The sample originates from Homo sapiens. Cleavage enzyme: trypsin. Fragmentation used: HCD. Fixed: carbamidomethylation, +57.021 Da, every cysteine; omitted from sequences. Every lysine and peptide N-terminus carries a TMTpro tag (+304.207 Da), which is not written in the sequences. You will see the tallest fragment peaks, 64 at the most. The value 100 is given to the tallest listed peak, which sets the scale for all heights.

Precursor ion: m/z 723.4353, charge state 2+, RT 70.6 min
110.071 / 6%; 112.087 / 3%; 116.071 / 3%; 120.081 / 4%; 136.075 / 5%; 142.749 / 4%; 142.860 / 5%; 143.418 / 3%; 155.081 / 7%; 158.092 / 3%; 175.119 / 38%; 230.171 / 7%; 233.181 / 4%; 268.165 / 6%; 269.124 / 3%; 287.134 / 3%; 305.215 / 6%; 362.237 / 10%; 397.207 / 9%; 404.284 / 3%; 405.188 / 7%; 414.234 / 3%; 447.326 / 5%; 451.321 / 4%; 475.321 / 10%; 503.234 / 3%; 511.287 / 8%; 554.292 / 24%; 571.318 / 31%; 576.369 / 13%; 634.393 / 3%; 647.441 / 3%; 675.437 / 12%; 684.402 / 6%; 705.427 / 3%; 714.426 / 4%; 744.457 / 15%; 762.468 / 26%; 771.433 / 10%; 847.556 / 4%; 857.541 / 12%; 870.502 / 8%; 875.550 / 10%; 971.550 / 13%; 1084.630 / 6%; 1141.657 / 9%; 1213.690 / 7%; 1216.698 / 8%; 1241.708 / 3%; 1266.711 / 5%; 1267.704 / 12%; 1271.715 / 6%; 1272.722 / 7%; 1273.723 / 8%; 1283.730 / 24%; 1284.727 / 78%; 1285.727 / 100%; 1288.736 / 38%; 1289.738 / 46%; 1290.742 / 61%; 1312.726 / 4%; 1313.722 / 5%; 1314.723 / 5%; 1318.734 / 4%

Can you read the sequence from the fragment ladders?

Converting the precursor at m/z 723.4353 (2+) to neutral mass gives 1444.856 Da.

y series (read from the C-terminus; start 19.018, water plus a proton):
y1 175.119: +156.101 = R
y(n) 571.318: +396.199 = residues left unassigned
y(n) 684.402: +113.084 = L/I
y(n) 771.433: +87.031 = S
y(n) 870.502: +99.069 = V
y(n) 971.550: +101.048 = T
y(n) 1084.630: +113.080 = L/I
What remains between the final y ion and the whole peptide (MH+)? 361.23 = G with the terminal +304.21

b ladder (N-terminus first), start = proton (1.007):
b1 362.237: +361.230 = G with the terminal +304.21
b2 475.321: +113.084 = L/I
b3 576.369: +101.048 = T
b4 675.437: +99.068 = V
b5 762.468: +87.031 = S
b6 875.550: +113.082 = L/I

These steps get as far as GLTVSL[396.199]R, leaving the gaps open. Mass does not tell L from I, so L stands for either.

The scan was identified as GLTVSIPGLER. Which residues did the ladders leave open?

PGLE accounts for the 396.199 gap (calc. 396.201).
Its calculated mass is 1444.857 Da, and the precursor gives 1444.856.

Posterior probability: 0.99
Peak identities:
R-NH3 immonium: 112.087
y1-NH3: 158.092
y1: 175.119
internal IPG: 268.165
y2-NH3: 287.134
tag ion: 305.215
b1: 362.237
internal PGLE: 397.207
a2: 447.326
b2: 475.321
y5-NH3: 554.292
y5: 571.318
b3: 576.369
a4: 647.441
b4: 675.437
y6: 684.402
precursor-H2O^2+: 714.426
b5-H2O: 744.457
b5: 762.468
y7: 771.433
a6: 847.556
b6-H2O: 857.541
y8: 870.502
b6: 875.550
y9: 971.550
y10: 1084.630